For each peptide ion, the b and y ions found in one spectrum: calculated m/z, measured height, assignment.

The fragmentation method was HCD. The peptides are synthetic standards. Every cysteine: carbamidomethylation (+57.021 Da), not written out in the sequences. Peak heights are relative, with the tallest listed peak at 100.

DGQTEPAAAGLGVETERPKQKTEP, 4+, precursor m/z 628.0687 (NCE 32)
> x 116.071, y 69, label y_1
> x 173.056, y 21, label b_2
> x 301.114, y 23, label b_3
> x 346.161, y 2, label y_3
> x 402.162, y 14, label b_4
> x 448.237, y 3, label y_11+++
> x 474.256, y 6, label y_4
> x 492.285, y 3, label y_8++
> x 500.267, y 3, label y_13+++
> x 531.205, y 10, label b_5
> x 537.962, y 6, label y_14+++
> x 556.969, y 5, label y_15+++
> x 580.648, y 4, label y_16+++
> x 602.314, y 3, label y_5
> x 604.327, y 7, label y_17+++
> x 607.330, y 15, label y_10++
> x 628.006, y 20, label y_18+++
> x 660.357, y 98, label y_19+++
> x 671.852, y 31, label y_11++
> x 699.294, y 8, label b_7
> x 721.386, y 15, label y_12++
> x 749.897, y 100, label y_13++
> x 770.332, y 9, label b_8
> x 806.439, y 16, label y_14++
> x 827.462, y 3, label y_7
> x 834.949, y 50, label y_15++
> x 870.468, y 25, label y_16++
> x 898.390, y 9, label b_10
> x 905.987, y 27, label y_17++
> x 941.505, y 19, label y_18++
> x 990.031, y 26, label y_19++

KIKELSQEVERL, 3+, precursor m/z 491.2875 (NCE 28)
> x 132.102, y 11, label y_1
> x 242.186, y 11, label b_2
> x 258.661, y 8, label y_4++
> x 288.203, y 12, label y_2
> x 306.708, y 6, label b_5++
> x 350.224, y 9, label b_6++
> x 370.281, y 4, label b_3
> x 387.211, y 8, label y_6++
> x 414.253, y 14, label b_7++
> x 417.246, y 45, label y_3
> x 430.727, y 4, label y_7++
> x 478.774, y 16, label b_8++
> x 499.324, y 5, label b_4
> x 516.314, y 83, label y_4
> x 612.408, y 12, label b_5
> x 615.838, y 47, label y_10++
> x 645.357, y 100, label y_5
> x 672.380, y 48, label y_11++
> x 699.440, y 10, label b_6
> x 773.415, y 23, label y_6
> x 827.499, y 5, label b_7
> x 860.447, y 14, label y_7
> x 1102.574, y 6, label y_9

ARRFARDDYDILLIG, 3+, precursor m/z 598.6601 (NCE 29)
> x 189.123, y 28, label y_2
> x 302.207, y 2, label y_3
> x 379.730, y 2, label b_6++
> x 437.244, y 14, label b_7++
> x 494.757, y 10, label b_8++
> x 576.289, y 2, label b_9++
> x 633.802, y 26, label b_10++
> x 690.344, y 27, label b_11++
> x 746.886, y 95, label b_12++
> x 803.428, y 100, label b_13++
> x 873.480, y 1, label b_7

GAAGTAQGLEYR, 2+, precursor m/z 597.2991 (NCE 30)
> x 129.066, y 33, label b_2
> x 175.119, y 63, label y_1
> x 200.103, y 36, label b_3
> x 257.124, y 19, label b_4
> x 338.182, y 25, label y_2
> x 358.172, y 22, label b_5
> x 429.209, y 11, label b_6
> x 467.225, y 27, label y_3
> x 637.330, y 100, label y_5
> x 765.389, y 78, label y_6
> x 836.426, y 81, label y_7
> x 937.474, y 41, label y_8
> x 994.495, y 42, label y_9

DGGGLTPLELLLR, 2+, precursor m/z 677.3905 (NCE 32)
> x 173.056, y 3, label b_2
> x 175.119, y 8, label y_1
> x 230.077, y 5, label b_3
> x 287.099, y 26, label b_4
> x 288.203, y 3, label y_2
> x 400.183, y 6, label b_5
> x 401.287, y 4, label y_3
> x 427.279, y 8, label y_7++
> x 477.803, y 3, label y_8++
> x 501.230, y 7, label b_6
> x 514.371, y 8, label y_4
> x 643.414, y 7, label y_5
> x 756.498, y 5, label y_6
> x 853.551, y 100, label y_7
> x 954.598, y 42, label y_8
> x 1067.682, y 4, label y_9
> x 1124.704, y 2, label y_10
> x 1181.725, y 1, label y_11

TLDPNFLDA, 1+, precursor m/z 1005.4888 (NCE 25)
> x 205.082, y 1, label y_2
> x 215.139, y 1, label b_2
> x 318.166, y 1, label y_3
> x 330.166, y 7, label b_3
> x 465.234, y 4, label y_4
> x 541.262, y 11, label b_5
> x 579.277, y 2, label y_5
> x 676.330, y 100, label y_6
> x 688.330, y 73, label b_6
> x 791.357, y 27, label y_7
> x 801.414, y 68, label b_7
> x 916.441, y 23, label b_8

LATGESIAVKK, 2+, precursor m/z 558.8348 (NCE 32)
> x 147.113, y 15, label y_1
> x 185.128, y 62, label b_2
> x 275.208, y 22, label y_2
> x 286.176, y 11, label b_3
> x 374.276, y 8, label y_3
> x 387.740, y 2, label y_7++
> x 416.250, y 9, label y_8++
> x 445.313, y 16, label y_4
> x 466.774, y 85, label y_9++
> x 502.293, y 32, label y_10++
> x 558.397, y 9, label y_5
> x 645.429, y 31, label y_6
> x 743.393, y 2, label b_8
> x 774.472, y 15, label y_7
> x 831.493, y 53, label y_8
> x 842.462, y 1, label b_9
> x 932.541, y 100, label y_9
> x 1003.578, y 25, label y_10

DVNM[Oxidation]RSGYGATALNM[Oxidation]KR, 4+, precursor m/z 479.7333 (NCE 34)
> x 175.119, y 100, label y_1
> x 215.103, y 49, label b_2
> x 225.628, y 3, label y_3++
> x 282.650, y 15, label y_4++
> x 283.825, y 2, label y_7+++
> x 303.214, y 19, label y_2
> x 329.146, y 8, label b_3
> x 339.192, y 47, label y_5++
> x 360.161, y 2, label b_6++
> x 374.710, y 53, label y_6++
> x 380.866, y 2, label y_10+++
> x 425.234, y 78, label y_7++
> x 450.249, y 20, label y_3
> x 460.753, y 35, label y_8++
> x 480.917, y 6, label y_13+++
> x 489.263, y 56, label y_9++
> x 529.929, y 14, label y_14+++
> x 564.292, y 76, label y_4
> x 567.943, y 59, label y_15+++
> x 570.795, y 7, label y_10++
> x 599.306, y 6, label y_11++
> x 632.282, y 3, label b_5
> x 642.822, y 4, label y_12++
> x 677.376, y 54, label y_5
> x 748.413, y 35, label y_6
> x 776.336, y 6, label b_7
> x 849.461, y 19, label y_7
> x 977.520, y 5, label y_9